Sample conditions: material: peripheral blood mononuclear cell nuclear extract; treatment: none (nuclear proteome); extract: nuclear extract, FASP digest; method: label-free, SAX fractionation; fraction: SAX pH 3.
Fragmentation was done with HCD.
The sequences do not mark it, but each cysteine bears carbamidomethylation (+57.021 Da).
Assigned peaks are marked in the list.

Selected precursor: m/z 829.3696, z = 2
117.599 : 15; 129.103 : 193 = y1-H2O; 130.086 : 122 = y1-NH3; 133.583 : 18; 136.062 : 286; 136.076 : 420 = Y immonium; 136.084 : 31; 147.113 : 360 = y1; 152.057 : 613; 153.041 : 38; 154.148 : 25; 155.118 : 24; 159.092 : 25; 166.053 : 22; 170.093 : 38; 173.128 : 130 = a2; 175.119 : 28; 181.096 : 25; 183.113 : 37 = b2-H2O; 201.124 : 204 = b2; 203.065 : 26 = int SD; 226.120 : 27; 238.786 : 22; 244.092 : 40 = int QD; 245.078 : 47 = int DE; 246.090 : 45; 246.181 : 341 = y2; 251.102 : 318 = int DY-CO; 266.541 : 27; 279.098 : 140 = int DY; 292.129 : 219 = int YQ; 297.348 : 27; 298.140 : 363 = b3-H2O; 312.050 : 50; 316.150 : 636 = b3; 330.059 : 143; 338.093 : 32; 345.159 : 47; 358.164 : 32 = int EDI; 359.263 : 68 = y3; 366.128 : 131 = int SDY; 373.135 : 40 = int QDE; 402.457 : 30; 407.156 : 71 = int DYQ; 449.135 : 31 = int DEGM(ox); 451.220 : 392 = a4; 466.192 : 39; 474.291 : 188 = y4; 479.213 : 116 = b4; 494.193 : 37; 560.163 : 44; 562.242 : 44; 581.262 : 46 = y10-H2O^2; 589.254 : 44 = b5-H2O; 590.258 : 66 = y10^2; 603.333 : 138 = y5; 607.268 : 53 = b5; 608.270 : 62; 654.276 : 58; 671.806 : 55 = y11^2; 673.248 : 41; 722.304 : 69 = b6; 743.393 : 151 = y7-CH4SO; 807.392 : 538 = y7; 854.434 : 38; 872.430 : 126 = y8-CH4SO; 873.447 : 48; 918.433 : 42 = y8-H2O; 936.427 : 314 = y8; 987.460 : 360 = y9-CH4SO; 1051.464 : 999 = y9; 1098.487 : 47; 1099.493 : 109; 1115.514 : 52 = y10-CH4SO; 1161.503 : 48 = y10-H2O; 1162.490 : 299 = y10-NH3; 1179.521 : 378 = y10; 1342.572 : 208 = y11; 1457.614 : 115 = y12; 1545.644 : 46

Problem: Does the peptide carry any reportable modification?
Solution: Yes. Modification(s): oxidation on M9.

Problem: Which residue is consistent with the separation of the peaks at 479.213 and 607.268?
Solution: Spacing 128.055 -> glutamine (Q), residue mass 128.059.

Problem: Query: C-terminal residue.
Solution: Lysine, i.e. K.

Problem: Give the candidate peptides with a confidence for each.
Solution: LSDYQDEGM(ox)EDIVK (confident, 99%)